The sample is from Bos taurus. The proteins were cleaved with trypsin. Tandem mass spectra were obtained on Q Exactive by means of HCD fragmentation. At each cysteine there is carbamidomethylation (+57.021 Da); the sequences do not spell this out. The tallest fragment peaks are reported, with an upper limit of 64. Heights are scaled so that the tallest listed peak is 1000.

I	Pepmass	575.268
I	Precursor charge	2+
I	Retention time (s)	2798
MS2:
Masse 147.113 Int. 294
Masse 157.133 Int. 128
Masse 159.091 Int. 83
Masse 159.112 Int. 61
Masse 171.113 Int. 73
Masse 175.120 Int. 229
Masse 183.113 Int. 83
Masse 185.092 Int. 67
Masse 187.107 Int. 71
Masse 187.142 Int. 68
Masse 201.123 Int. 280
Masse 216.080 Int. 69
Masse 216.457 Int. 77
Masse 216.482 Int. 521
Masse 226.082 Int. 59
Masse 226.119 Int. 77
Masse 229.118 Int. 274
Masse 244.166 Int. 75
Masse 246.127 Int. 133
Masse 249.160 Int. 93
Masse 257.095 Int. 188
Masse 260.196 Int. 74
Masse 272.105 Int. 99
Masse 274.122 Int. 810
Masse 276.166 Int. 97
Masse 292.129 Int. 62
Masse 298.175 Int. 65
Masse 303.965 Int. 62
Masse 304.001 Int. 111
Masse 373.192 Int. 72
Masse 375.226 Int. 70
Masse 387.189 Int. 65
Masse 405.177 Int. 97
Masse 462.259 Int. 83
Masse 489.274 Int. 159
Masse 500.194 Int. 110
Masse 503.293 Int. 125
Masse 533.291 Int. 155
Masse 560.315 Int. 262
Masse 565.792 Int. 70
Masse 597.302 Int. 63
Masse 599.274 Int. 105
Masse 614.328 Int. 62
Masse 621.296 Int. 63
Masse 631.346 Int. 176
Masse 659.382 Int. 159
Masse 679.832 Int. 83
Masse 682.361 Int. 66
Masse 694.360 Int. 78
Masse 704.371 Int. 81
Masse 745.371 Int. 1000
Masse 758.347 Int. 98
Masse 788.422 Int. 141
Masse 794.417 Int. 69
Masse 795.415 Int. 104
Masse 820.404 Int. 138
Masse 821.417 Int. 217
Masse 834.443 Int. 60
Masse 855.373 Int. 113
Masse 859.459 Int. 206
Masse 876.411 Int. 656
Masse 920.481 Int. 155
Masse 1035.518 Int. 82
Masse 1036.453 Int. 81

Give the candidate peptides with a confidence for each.
LCMPDASEVK - near certain, 99%

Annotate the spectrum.
ion	m/z
y1	147.113
a2	246.127
b2	274.122
y7^2	373.192
y3	375.226
internal-ASEV	387.189
y4	462.259
internal-PDASE	500.194
y5	533.291
y7	745.371
y8	876.411
y9	1036.453